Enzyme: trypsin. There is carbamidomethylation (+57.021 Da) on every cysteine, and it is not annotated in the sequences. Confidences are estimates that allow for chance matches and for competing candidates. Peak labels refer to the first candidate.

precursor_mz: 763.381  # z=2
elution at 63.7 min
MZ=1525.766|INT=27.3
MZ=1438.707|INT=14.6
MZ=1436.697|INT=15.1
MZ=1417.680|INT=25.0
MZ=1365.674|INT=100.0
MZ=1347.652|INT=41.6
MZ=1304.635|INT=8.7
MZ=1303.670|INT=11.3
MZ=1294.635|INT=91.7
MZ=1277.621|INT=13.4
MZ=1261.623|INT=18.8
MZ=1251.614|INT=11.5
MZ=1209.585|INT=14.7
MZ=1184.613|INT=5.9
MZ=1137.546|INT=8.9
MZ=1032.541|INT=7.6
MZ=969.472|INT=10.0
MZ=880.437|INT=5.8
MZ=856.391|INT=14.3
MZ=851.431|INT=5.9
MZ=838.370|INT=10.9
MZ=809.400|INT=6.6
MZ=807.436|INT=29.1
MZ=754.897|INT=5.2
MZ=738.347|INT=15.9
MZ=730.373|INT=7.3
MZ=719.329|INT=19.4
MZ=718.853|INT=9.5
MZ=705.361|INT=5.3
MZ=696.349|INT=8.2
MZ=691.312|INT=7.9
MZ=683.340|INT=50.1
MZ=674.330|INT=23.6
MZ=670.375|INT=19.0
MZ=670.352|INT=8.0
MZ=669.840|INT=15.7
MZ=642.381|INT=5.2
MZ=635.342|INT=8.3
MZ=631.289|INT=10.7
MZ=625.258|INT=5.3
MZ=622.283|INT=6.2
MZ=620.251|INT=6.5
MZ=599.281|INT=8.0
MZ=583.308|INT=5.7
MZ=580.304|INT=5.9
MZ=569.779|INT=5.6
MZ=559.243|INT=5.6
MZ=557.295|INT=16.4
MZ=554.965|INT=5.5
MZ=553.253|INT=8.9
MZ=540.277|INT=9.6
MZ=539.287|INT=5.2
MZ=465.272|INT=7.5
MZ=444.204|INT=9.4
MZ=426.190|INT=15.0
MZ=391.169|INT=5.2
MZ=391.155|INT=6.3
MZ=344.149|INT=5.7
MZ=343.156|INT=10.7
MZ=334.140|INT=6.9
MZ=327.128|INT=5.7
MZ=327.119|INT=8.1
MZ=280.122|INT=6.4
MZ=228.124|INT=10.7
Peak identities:
| m/z | ion |
|---|---|
| 622.283 | y_6 |
| 719.329 | y_7 |
| 856.391 | y_8 |
| 969.472 | y_9 |
| 343.156 | b_3 |
| 444.204 | b_4 |
| 557.295 | b_5 |
| 670.375 | b_6 |
| 807.436 | b_7 |
| 1032.541 | b_9 |
| 1294.635 | b_11 |
| 1365.674 | b_12 |
| 683.340 | b_12^2+ |
| 1436.697 | b_13 |
| 718.853 | b_13^2+ |
| 838.370 | y_8-H2O |
| 583.308 | y_11-H2O^2+ |
| 426.190 | b_4-H2O |
| 539.287 | b_5-H2O |
| 1277.621 | b_11-NH3 |
| 1347.652 | b_12-H2O |
| 674.330 | b_12-H2O^2+ |
| 642.381 | a_6 |
| 334.140 | internal FDA |
Top hit: NLDTLLHPQFDAAA 0.99
Mods: none
Observed mass: 1524.747 Da
Cleavage: one end was not made by the enzyme
Order not fixed by the main ion series: N1-D3, F10-D11